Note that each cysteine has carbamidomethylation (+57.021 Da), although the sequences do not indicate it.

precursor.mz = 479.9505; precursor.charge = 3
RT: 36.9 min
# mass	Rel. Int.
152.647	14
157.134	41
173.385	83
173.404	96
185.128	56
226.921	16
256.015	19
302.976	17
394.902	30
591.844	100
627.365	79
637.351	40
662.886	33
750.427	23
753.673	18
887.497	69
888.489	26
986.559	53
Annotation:
591.844	y9 2+
627.365	y10 2+
887.497	y6
185.128	b2
986.559	y7
157.134	a2
637.351	y4
662.886	y11 2+
394.902	y9 3+
750.427	y5
Proposed peptides:
1. LAAPVVHIWYLR [0.99]
Mods: none
Chemical formula: C71H108N18O14
Calculated monoisotopic mass: 1436.8292 Da
Share of listed intensity explained: 64%
Cleavages seen: 7 of 11
Protein: DNA-directed RNA polymerase subunit beta' (rpoC, A0A0D8FX28)
Protein's organism: Ferrimicrobium acidiphilum

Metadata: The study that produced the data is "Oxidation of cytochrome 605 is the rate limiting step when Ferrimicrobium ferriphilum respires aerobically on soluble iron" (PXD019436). Sample source (organism): Ferrimicrobium acidiphilum DSM 19497. Conditions of this sample: run type: fraction series; strain: DSM 19497; material: cells; fraction: basic reverse phase fraction 06. For digestion, trypsin was used. Recorded with HCD fragmentation (instrument: Orbitrap Fusion).